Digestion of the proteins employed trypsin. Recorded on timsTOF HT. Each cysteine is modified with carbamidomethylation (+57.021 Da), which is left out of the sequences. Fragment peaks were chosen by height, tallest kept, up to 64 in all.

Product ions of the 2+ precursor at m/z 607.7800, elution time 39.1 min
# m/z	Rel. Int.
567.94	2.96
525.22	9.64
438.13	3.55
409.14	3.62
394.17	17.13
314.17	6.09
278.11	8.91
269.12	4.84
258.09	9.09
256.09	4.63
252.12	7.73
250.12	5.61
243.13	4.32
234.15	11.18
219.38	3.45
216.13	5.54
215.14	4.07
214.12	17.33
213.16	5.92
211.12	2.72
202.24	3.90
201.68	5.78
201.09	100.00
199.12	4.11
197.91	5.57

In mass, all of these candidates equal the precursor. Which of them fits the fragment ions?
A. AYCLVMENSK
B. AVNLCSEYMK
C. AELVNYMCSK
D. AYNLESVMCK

C.

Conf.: 0.99
Peak identities: 234.15 y2, 394.17 y3, 525.22 y4, 201.09 b2, 314.17 b3, 216.13 y2-18, 213.16 LV internal, 214.12 VN internal, 250.12 NY-28 internal, 278.11 NY internal